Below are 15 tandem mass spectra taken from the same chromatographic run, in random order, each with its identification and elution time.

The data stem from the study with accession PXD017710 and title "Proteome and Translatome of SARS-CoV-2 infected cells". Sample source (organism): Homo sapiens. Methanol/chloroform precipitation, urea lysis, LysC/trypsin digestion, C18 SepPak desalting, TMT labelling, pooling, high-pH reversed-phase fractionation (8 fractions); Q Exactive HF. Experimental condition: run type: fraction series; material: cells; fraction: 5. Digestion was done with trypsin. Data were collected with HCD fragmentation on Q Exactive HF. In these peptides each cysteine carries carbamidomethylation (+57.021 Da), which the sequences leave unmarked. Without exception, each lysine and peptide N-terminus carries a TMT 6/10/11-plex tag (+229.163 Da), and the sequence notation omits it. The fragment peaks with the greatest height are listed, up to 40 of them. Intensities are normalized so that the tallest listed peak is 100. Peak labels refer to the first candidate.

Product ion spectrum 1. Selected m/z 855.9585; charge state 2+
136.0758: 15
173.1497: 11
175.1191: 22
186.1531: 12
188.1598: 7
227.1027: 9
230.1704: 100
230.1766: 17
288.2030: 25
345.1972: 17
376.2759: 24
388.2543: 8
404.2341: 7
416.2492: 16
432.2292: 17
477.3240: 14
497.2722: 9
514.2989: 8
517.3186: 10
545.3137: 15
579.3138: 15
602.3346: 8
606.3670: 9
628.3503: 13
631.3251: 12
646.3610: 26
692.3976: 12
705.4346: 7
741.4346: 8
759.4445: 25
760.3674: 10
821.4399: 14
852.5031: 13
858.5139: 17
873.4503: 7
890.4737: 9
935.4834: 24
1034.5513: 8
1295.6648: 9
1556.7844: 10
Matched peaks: 175.1191 y1 +R; 288.2030 y2 +L; 514.2989 y4 +PE; 890.4737 y7 +NVY; 1295.6648 y10 +YLE; 416.2492 b1 +W; 579.3138 b2 +Y; 692.3976 b3 +L; 821.4399 b4 +E; 935.4834 b5 +N; 1034.5513 b6 +V; 497.2722 y4-NH3; 873.4503 y7-NH3; 388.2543 a1; 136.0758 Imm-Y; 230.1704 tag ion
Best candidate: WYLENVYPELR
Confidence in the match: 99%
Other contenders: n/a
Elution time: 113.8 minutes

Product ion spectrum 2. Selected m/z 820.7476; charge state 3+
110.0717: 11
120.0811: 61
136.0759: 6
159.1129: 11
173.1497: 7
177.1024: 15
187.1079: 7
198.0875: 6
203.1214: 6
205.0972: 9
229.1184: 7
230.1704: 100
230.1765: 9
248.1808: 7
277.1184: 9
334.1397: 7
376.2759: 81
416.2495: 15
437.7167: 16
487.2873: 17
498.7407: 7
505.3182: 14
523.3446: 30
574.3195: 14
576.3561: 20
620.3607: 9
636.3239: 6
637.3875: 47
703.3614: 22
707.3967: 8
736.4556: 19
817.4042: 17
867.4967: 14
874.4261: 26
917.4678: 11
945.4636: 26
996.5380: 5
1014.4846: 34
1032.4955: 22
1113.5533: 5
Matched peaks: 376.2759 y1 +K; 523.3446 y2 +F; 637.3875 y3 +N; 736.4556 y4 +V; 867.4967 y5 +M; 996.5380 y6 +E; 416.2495 b1 +W; 487.2873 b2 +A; 574.3195 b3 +S; 703.3614 b4 +E; 817.4042 b5 +N; 874.4261 b6 +G; 945.4636 b7 +A; 1032.4955 b8 +S; 620.3607 y3-NH3; 1014.4846 b8-H2O; 1113.5533 b9-H2O; 917.4678 a7; 159.1129 int SV-CO; 177.1024 int GF-CO; 187.1079 int SV; 205.0972 int GF; 229.1184 int VE; 277.1184 int FE; 334.1397 int EGF; 120.0811 Imm-F; 230.1704 tag ion
Best candidate: WASENGASVEGFEMVNFK
Confidence in the match: 99%
Other contenders: n/a
Elution time: 120.6 minutes

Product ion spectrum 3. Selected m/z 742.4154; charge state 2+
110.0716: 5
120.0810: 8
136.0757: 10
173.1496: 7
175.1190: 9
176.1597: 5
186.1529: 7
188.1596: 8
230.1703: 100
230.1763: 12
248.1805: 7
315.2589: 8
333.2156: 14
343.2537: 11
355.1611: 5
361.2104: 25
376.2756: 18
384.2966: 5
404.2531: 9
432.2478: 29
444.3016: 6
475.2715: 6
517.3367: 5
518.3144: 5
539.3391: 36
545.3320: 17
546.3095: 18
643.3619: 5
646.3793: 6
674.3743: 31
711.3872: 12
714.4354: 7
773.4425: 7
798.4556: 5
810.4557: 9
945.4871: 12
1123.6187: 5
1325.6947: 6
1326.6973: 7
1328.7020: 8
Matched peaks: 376.2756 y1 +K; 539.3391 y2 +Y; 711.3872 y4 +GD; 810.4557 y5 +V; 1123.6187 y8 +ALE; 361.2104 b1 +M; 432.2478 b2 +A; 545.3320 b3 +L; 674.3743 b4 +E; 773.4425 b5 +V; 945.4871 b7 +GD; 333.2156 a1; 404.2531 a2; 517.3367 a3; 646.3793 a4; 136.0757 Imm-Y; 230.1703 tag ion
Best candidate: MALEVGDYK
Confidence in the match: 99%
Other contenders: n/a
Elution time: 77.6 minutes

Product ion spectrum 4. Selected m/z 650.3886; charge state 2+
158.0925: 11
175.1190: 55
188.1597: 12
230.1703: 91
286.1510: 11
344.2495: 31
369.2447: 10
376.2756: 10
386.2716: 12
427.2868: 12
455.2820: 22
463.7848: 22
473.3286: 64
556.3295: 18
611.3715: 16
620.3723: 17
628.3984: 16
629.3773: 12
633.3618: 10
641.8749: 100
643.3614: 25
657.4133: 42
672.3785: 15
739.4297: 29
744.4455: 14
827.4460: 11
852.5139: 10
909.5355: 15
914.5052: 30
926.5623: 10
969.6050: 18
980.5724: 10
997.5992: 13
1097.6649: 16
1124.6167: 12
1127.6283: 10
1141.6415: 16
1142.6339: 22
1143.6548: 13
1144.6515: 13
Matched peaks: 175.1190 y1 +R; 672.3785 y6; 914.5052 y8 +LE; 386.2716 b1 +R; 628.3984 b3 +LE; 926.5623 b6 +QLG; 463.7848 b6++; 997.5992 b7 +A; 158.0925 y1-NH3; 286.1510 y2-NH3; 611.3715 b3-NH3; 739.4297 b4-NH3; 852.5139 b5-NH3; 909.5355 b6-NH3; 980.5724 b7-NH3; 969.6050 a7; 641.8749 precursor-NH3++; 230.1703 tag ion
Best candidate: RLEQLGAQR
Confidence in the match: 99%
Other contenders: n/a
Elution time: 19.7 minutes

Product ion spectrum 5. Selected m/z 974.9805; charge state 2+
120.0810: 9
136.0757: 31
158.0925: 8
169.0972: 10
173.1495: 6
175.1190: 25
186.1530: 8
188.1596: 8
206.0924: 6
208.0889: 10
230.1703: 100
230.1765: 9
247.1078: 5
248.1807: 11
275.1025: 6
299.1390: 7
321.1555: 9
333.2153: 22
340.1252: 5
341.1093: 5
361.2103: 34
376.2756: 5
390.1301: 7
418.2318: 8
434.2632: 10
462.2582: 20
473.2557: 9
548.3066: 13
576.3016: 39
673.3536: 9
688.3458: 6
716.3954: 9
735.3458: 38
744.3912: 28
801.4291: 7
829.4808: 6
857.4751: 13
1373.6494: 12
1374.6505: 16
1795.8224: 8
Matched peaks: 175.1190 y1 +R; 735.3458 y5; 1373.6494 y11; 361.2103 b1 +M; 462.2582 b2 +T; 576.3016 b3 +N; 673.3536 b4 +P; 744.3912 b5 +A; 857.4751 b6 +I; 158.0925 y1-NH3; 321.1555 y2-NH3; 333.2153 a1; 434.2632 a2; 548.3066 a3; 716.3954 a5; 829.4808 a6; 169.0972 int PA; 120.0810 Imm-F; 136.0757 Imm-Y; 230.1703 tag ion; 1374.6505 y11 13C
Best candidate: MTNPAIQNDFSYYR
Confidence in the match: 99%
Other contenders: n/a
Elution time: 79.5 minutes

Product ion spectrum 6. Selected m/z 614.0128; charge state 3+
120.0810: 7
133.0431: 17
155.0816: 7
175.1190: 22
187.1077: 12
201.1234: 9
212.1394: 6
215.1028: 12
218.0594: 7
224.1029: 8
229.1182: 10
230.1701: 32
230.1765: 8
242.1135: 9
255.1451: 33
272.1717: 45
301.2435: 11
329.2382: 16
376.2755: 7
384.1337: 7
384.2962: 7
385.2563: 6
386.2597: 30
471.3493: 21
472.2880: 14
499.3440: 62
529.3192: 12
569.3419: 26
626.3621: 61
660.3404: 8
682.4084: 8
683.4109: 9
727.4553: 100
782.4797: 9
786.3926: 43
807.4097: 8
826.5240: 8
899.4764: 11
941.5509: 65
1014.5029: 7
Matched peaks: 175.1190 y1 +R; 272.1717 y2 +P; 385.2563 y3 +I; 472.2880 y4 +S; 569.3419 y5 +P; 626.3621 y6 +G; 786.3926 y7 +C; 899.4764 y8 +L; 1014.5029 y9 +D; 329.2382 b1 +V; 386.2597 b2 +G; 499.3440 b3 +I; 727.4553 b5 +LD; 826.5240 b6 +V; 941.5509 b7 +D; 255.1451 y2-NH3; 301.2435 a1; 471.3493 a3; 155.0816 int GP; 187.1077 int DV-CO; 201.1234 int SI; 215.1028 int DV; 218.0594 int CG; 224.1029 int GPS-H2O; 229.1182 int LD; 242.1135 int GPS; 133.0431 Imm-C(cam); 230.1701 tag ion
Best candidate: VGILDVDLCGPSIPR
Confidence in the match: 99%
Other contenders: n/a
Elution time: 119.0 minutes

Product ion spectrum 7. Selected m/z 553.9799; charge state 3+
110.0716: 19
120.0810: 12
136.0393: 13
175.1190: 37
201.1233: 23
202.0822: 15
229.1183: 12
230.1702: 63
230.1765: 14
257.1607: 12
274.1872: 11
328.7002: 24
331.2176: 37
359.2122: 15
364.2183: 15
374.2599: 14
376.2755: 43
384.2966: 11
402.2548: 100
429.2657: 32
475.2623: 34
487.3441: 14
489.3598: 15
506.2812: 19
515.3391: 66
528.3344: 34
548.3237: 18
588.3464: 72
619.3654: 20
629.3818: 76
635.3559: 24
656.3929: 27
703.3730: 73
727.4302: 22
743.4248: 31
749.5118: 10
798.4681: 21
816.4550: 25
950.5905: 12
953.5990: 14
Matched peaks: 175.1190 y1 +R; 274.1872 y2 +V; 475.2623 y4 +SN; 588.3464 y5 +L; 703.3730 y6 +D; 816.4550 y7 +L; 331.2176 b1 +T; 402.2548 b2 +A; 515.3391 b3 +L; 629.3818 b4 +N; 743.4248 b5 +N; 257.1607 y2-NH3; 374.2599 a2; 487.3441 a3; 201.1233 int LS; 202.0822 int SN; 229.1183 int LD; 230.1702 tag ion
Best candidate: TALNNTLDLSNVR
Confidence in the match: 99%
Other contenders: n/a
Elution time: 72.7 minutes

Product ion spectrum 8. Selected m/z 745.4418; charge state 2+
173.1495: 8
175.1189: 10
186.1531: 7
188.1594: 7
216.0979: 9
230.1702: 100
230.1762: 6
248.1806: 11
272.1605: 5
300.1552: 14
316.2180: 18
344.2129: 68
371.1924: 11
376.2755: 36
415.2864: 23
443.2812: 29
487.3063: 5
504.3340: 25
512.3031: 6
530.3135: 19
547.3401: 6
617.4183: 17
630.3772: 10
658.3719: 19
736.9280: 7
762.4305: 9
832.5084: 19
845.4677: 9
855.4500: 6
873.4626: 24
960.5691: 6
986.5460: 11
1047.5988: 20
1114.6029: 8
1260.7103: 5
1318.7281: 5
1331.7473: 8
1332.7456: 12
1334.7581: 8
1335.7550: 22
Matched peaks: 376.2755 y1 +K; 504.3340 y2 +Q; 617.4183 y3 +L; 832.5084 y5 +SQ; 960.5691 y6 +Q; 1047.5988 y7 +S; 344.2129 b1 +N; 443.2812 b2 +V; 530.3135 b3 +S; 658.3719 b4 +Q; 873.4626 b6 +SQ; 986.5460 b7 +L; 1114.6029 b8 +Q; 487.3063 y2-NH3; 512.3031 b3-H2O; 855.4500 b6-H2O; 316.2180 a1; 415.2864 a2; 630.3772 a4; 845.4677 a6; 736.9280 precursor-NH3++; 216.0979 int SQ; 230.1702 tag ion
Best candidate: NVSQSQLQK
Confidence in the match: 99%
Other contenders: n/a
Elution time: 31.0 minutes

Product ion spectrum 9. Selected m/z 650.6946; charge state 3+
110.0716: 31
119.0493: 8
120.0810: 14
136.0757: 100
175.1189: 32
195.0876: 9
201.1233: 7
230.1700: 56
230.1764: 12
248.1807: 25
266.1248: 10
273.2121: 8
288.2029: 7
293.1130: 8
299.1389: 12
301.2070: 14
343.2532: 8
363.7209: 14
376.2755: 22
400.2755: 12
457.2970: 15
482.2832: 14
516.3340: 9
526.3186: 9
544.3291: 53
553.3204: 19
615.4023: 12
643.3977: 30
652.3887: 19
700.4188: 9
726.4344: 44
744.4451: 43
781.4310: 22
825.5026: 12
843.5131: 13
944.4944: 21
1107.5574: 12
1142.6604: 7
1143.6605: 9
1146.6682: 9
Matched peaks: 175.1189 y1 +R; 288.2029 y2 +L; 482.2832 y4 +GH; 553.3204 y5 +A; 652.3887 y6 +V; 781.4310 y7 +E; 944.4944 y8 +Y; 1107.5574 y9 +Y; 301.2070 b1 +A; 400.2755 b2 +V; 457.2970 b3 +G; 544.3291 b4 +S; 643.3977 b5 +V; 744.4451 b6 +T; 843.5131 b7 +V; 526.3186 b4-H2O; 726.4344 b6-H2O; 825.5026 b7-H2O; 273.2121 a1; 516.3340 a4; 615.4023 a5; 195.0876 int GH; 201.1233 int VT; 266.1248 int AGH; 293.1130 int YE; 110.0716 Imm-H; 136.0757 Imm-Y; 230.1700 tag ion
Best candidate: AVGSVTVYYEVAGHLR
Confidence in the match: 99%
Other contenders: n/a
Elution time: 90.4 minutes

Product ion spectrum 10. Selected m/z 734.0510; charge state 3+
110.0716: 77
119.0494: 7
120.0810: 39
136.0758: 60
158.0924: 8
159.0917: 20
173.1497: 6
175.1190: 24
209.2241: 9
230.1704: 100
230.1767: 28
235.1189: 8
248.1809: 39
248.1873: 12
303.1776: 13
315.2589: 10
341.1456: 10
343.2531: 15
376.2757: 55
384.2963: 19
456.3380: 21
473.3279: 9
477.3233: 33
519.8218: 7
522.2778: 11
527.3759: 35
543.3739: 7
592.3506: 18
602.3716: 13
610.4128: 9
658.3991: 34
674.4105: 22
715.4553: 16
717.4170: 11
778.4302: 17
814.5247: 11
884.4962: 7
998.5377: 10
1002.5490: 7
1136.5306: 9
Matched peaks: 376.2757 y1 +K; 477.3233 y2 +T; 592.3506 y3 +D; 778.4302 y4 +W; 343.2531 b1 +L; 456.3380 b2 +I; 527.3759 b3 +A; 674.4105 b4 +M(+15.99); 610.4128 b4-CH4SO; 1002.5490 b7-CH4SO; 315.2589 a1; 136.0758 Imm-Y; 159.0917 Imm-W; 230.1704 tag ion
Best candidate: LIAM(+15.99)YNDGAEVWDTK
Confidence in the match: 99%
Other contenders: n/a
Further peaks fit a co-eluting peptide: LASTLVHLGEYQAAVDGAR (3+, m/z 734.07): 175.1190 y1; 303.1776 y3; 602.3716 b4; 715.4553 b5; 814.5247 b6; 1136.5306 y11
Elution time: 101.2 minutes

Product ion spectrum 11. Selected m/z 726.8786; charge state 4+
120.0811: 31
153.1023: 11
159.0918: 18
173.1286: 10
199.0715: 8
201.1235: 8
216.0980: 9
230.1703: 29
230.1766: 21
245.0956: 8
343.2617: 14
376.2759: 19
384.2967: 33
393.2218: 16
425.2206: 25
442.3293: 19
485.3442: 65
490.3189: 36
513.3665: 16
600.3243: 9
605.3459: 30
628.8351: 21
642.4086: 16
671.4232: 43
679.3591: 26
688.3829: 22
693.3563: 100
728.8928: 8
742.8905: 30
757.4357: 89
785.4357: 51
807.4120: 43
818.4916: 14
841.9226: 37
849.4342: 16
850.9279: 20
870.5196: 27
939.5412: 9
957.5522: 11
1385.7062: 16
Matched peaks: 376.2759 y1 +K; 490.3189 y2 +N; 605.3459 y3 +D; 849.4342 y5 +PM(+15.99); 425.2206 y5++; 600.3243 b8++; 628.8351 b9++ +G; 1385.7062 b10 +E; 693.3563 b10++; 742.8905 b11++ +V; 807.4120 b12++ +E; 850.9279 b13++ +S; 688.3829 y4-CH4SO; 785.4357 y5-CH4SO; 393.2218 y5-CH4SO++; 841.9226 b13-H2O++; 173.1286 int SI-CO; 201.1235 int SI; 245.0956 int PM(+15.99); 120.0811 Imm-F; 230.1703 tag ion
Best candidate: IREYFGGFGEVESIELPM(+15.99)DNK
Confidence in the match: 99%
Other contenders: n/a
Elution time: 116.8 minutes

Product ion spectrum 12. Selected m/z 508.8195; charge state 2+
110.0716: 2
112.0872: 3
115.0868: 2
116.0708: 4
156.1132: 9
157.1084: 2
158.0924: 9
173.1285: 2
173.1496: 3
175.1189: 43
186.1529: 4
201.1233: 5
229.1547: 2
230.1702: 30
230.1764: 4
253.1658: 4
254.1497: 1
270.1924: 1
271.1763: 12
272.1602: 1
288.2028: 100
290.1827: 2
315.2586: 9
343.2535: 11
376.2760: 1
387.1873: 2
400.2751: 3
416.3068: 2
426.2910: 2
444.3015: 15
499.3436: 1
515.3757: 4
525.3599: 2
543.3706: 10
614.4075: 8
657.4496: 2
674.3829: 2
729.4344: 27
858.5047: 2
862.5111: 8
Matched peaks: 175.1189 y1 +R; 288.2028 y2 +I; 674.3829 y6; 343.2535 b1 +L; 444.3015 b2 +T; 543.3706 b3 +V; 614.4075 b4 +A; 729.4344 b5 +D; 157.1084 y1-H2O; 158.0924 y1-NH3; 270.1924 y2-H2O; 271.1763 y2-NH3; 426.2910 b2-H2O; 525.3599 b3-H2O; 315.2586 a1; 416.3068 a2; 515.3757 a3; 173.1285 int TV-CO; 201.1233 int TV; 254.1497 int TVA-H2O; 272.1602 int TVA; 387.1873 int TVAD; 112.0872 Imm-R-NH3; 230.1702 tag ion
Best candidate: LTVADIR
Confidence in the match: 99%
Other contenders: n/a
Elution time: 55.4 minutes

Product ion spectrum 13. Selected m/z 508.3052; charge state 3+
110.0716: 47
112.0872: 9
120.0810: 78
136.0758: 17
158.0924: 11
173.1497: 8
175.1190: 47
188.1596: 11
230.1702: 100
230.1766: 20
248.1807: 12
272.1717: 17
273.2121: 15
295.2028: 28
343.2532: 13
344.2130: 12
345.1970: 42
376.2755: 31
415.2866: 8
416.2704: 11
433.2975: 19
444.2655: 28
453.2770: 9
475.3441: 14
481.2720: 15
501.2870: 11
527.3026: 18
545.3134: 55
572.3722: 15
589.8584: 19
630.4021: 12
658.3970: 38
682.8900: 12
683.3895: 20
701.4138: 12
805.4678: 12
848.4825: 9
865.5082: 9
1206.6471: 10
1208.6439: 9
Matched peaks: 175.1190 y1 +R; 295.2028 y3++ +GK; 865.5082 y5 +FE; 589.8584 y8++ +VTL; 345.1970 b1 +D; 444.2655 b2 +V; 545.3134 b3 +T; 658.3970 b4 +L; 805.4678 b5 +F; 158.0924 y1-NH3; 572.3722 y3-NH3; 701.4138 y4-NH3; 848.4825 y5-NH3; 527.3026 b3-H2O; 416.2704 a2; 630.4021 a4; 415.2866 int GK; 112.0872 Imm-R-NH3; 120.0810 Imm-F; 230.1702 tag ion
Best candidate: DVTLFEGKR
Confidence in the match: 99%
Other contenders: n/a
Elution time: 58.7 minutes

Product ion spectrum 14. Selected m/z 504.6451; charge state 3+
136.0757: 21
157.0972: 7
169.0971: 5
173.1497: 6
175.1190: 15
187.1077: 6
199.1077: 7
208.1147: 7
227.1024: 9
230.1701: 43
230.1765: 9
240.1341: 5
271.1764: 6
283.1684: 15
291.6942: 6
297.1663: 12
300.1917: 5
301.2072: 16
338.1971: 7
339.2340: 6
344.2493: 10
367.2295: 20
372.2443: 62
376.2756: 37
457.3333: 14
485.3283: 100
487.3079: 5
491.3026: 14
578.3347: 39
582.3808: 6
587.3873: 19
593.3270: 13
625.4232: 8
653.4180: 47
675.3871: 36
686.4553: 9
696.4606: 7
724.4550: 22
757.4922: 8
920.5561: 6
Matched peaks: 376.2756 y1 +K; 491.3026 y2 +D; 578.3347 y3 +S; 675.3871 y4 +P; 338.1971 y4++; 301.2072 b1 +A; 372.2443 b2 +A; 485.3283 b3 +I; 582.3808 b4 +P; 653.4180 b5 +A; 724.4550 b6 +A; 344.2493 a2; 457.3333 a3; 625.4232 a5; 696.4606 a6; 169.0971 int PA; 240.1341 int PAA; 230.1701 tag ion
Best candidate: AAIPAALPSDK
Confidence in the match: 99%
Other contenders: n/a
Further peaks fit a co-eluting peptide: HPEYAVSVLLR (3+, m/z 504.96): 175.1190 y1; 587.3873 y5; 593.3270 b3; 686.4553 y6; 757.4922 y7; 920.5561 y8
Elution time: 69.5 minutes

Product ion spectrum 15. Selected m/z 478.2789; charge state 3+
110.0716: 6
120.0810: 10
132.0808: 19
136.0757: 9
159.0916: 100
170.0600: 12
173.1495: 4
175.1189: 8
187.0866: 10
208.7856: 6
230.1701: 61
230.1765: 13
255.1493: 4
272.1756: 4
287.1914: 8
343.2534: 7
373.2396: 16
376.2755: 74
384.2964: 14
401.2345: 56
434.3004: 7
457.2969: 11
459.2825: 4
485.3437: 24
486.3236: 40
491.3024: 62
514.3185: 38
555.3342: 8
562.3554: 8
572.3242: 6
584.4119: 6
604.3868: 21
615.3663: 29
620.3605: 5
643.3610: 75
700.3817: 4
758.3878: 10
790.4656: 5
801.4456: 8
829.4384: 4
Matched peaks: 376.2755 y1 +K; 491.3024 y2 +D; 604.3868 y3 +L; 790.4656 y4 +W; 287.1914 b1 +G; 401.2345 b2 +N; 514.3185 b3 +L; 643.3610 b4 +E; 829.4384 b5 +W; 373.2396 a2; 486.3236 a3; 615.3663 a4; 801.4456 a5; 159.0916 Imm-W; 230.1701 tag ion
Best candidate: GNLEWLDK
Confidence in the match: 99%
Other contenders: n/a
Elution time: 84.3 minutes